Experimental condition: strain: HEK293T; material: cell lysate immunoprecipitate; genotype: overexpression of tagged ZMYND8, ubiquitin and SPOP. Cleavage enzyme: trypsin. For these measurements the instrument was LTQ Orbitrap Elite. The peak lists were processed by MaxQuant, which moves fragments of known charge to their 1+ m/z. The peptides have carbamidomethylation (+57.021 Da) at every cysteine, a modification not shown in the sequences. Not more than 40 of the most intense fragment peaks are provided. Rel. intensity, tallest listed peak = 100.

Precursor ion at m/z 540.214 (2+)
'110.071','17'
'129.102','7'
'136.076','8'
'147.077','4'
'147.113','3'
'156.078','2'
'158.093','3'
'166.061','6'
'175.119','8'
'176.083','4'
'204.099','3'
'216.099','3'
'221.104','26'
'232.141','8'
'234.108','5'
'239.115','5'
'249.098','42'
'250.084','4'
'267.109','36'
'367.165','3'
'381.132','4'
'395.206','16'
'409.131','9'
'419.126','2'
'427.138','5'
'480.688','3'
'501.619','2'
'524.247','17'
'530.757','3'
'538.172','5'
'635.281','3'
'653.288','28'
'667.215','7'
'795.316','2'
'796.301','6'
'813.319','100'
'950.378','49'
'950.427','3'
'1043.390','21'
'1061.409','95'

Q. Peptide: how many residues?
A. The peptide has 8 residues.

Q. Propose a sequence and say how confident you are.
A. EHCEEYGR, probability 0.99

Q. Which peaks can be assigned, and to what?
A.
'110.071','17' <imm H>
'129.102','7' <?>
'136.076','8' <imm Y>
'147.077','4' <?>
'147.113','3' <?>
'156.078','2' <?>
'158.093','3' <y1-NH3>
'166.061','6' <?>
'175.119','8' <y1>
'176.083','4' <?>
'204.099','3' <?>
'216.099','3' <?>
'221.104','26' <?>
'232.141','8' <y2>
'234.108','5' <?>
'239.115','5' <a2>
'249.098','42' <b2-H2O>
'250.084','4' <?>
'267.109','36' <b2>
'367.165','3' <?>
'381.132','4' <?>
'395.206','16' <y3>
'409.131','9' <b3-H2O>
'419.126','2' <internal CEE>
'427.138','5' <b3>
'480.688','3' <?>
'501.619','2' <?>
'524.247','17' <y4>
'530.757','3' <?>
'538.172','5' <b4-H2O>
'635.281','3' <y5-H2O>
'653.288','28' <y5>
'667.215','7' <b5-H2O>
'795.316','2' <y6-H2O>
'796.301','6' <y6-NH3>
'813.319','100' <y6>
'950.378','49' <y7>
'950.427','3' <?>
'1043.390','21' <?>
'1061.409','95' <?>